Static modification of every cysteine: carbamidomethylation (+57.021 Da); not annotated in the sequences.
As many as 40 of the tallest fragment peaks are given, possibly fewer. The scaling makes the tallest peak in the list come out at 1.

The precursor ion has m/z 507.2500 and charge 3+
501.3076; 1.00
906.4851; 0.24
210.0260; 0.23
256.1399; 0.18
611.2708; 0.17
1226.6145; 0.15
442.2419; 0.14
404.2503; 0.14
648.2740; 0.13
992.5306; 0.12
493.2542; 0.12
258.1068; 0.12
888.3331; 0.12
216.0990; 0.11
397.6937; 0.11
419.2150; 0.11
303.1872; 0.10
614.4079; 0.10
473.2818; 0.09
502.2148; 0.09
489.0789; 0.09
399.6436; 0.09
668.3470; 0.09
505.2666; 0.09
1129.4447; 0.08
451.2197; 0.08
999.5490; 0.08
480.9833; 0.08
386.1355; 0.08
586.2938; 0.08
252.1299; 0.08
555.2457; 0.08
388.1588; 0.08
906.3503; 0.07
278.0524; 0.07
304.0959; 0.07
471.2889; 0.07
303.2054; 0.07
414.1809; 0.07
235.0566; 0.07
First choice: M(ox)KDEQEELPTGVK
Reliability: 0.90
Mass error: +3.0 ppm
Bonds covered: 5 of 12
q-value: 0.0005
Measured neutral mass: 1518.728 Da
Peak annotations: 303.21 -> y3, 404.25 -> y4, 501.31 -> y5, 648.27 -> b5, 906.35 -> b7, 1226.61 -> y11-H2O, 888.33 -> b7-H2O

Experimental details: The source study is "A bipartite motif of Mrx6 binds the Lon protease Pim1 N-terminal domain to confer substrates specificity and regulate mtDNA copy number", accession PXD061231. Sample origin: Saccharomyces cerevisiae. Sample conditions: material: mitochondria. Digestion was done with trypsin. Data acquired on impact II. Multiply charged fragments may be listed at their singly charged m/z, since the data were charge-deconvoluted.